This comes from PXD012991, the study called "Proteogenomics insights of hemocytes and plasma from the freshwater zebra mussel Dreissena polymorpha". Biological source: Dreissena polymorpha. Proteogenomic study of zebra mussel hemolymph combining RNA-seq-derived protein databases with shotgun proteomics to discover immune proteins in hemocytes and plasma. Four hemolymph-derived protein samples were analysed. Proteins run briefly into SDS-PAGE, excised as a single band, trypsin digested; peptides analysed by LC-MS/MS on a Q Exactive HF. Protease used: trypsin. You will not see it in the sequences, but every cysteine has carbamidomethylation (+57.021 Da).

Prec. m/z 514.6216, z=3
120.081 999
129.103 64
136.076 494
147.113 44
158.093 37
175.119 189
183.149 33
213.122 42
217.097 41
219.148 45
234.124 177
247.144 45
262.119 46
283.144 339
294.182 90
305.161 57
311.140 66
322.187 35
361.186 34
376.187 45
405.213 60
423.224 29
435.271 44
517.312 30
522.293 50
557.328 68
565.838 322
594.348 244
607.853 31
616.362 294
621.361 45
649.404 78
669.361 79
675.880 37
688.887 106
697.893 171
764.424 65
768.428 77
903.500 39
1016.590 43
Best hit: FYTPLRDTLLFR (prob. 99%)
Chemical formula: C74H112N18O18
Monoisotopic mass: 1540.8402 Da
Backbone bonds with an ion: 9 of 11
From protein: Uncharacterized protein (DPMN_186528, A0A9D4DNF8)
Location: 502-513
Protein's organism: Dreissena polymorpha
Precursor neutral mass: 1540.843 Da
Order not shown by the fragments: L5-R6, T8-L9
Ions assigned: 120.081 [imm F]; 136.076 [imm Y]; 158.093 [y1-NH3]; 175.119 [y1]; 283.144 [a2]; 305.161 [y2-NH3]; 311.140 [b2]; 322.187 [y2]; 435.271 [y3]; 517.312 [y8 2+]; 557.328 [y9-NH3 2+]; 565.838 [y9 2+]; 607.853 [y10-NH3 2+]; 616.362 [y10 2+]; 649.404 [y5]; 688.887 [y11-H2O 2+]; 697.893 [y11 2+]; 764.424 [y6]; 903.500 [y7-NH3]; 1016.590 [y8-NH3]
Probable second peptide in the scan: NFVFVEFK (2+, m/z 515.27): 147.113 [y1]; 262.119 [b2]; 294.182 [y2]; 361.186 [b3]; 423.224 [y3]; 522.293 [y4]; 669.361 [y5]; 768.428 [y6]